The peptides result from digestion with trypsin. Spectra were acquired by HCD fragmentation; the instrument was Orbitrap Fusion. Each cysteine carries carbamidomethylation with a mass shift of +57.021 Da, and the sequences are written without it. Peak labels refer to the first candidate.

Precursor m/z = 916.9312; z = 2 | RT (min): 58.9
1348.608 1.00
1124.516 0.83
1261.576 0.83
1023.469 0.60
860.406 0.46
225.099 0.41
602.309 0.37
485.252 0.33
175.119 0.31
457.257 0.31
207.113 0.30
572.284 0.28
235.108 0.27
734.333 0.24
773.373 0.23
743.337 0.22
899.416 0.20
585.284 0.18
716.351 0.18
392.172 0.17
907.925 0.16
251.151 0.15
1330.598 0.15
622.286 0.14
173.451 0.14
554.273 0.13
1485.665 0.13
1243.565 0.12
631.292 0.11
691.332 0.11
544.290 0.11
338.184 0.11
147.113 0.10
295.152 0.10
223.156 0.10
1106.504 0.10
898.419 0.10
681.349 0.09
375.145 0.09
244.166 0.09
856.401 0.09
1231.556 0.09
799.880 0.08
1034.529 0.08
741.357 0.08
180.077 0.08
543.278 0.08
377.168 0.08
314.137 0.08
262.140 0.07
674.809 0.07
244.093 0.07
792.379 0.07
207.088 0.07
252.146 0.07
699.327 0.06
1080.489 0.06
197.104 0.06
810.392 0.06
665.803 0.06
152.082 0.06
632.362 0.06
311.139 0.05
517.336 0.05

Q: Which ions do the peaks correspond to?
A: 175.119 is y1; 392.172 is y3; 602.309 is y5; 716.351 is y6; 773.373 is y7; 860.406 is y8; 1023.469 is y9; 1124.516 is y10; 1261.576 is y11; 631.292 is y11^2; 1348.608 is y12; 674.809 is y12^2; 1485.665 is y13; 743.337 is y13^2; 799.880 is y14^2; 235.108 is b2; 485.252 is b4; 572.284 is b5; 810.392 is b7; 1231.556 is b11; 375.145 is y3-NH3; 585.284 is y5-NH3; 699.327 is y6-NH3; 1106.504 is y10-H2O; 1243.565 is y11-H2O; 622.286 is y11-H2O^2; 1330.598 is y12-H2O; 665.803 is y12-H2O^2; 734.333 is y13-H2O^2; 554.273 is b5-H2O; 691.332 is b6-H2O; 792.379 is b7-H2O; 207.113 is a2; 457.257 is a4; 544.290 is a5; 907.925 is precursor-H2O^2; 197.104 is internal-HS-CO; 207.088 is internal-HS-H2O; 223.156 is internal-LH-CO; 225.099 is internal-HS; 251.151 is internal-LH; 338.184 is internal-LHS

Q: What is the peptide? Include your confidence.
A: SFLHSHTYSGNPLGCR
Est. probability: 0.99

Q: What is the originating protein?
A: Adenosylmethionine-8-amino-7-oxononanoate aminotransferase (bioA, D5RA44), residues 316 to 331.

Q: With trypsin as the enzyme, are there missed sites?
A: No site was missed.

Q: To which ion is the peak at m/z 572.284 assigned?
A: The annotation at m/z 572.284 is b5, which stands for the first 5 residues (SFLHS), charge 1+.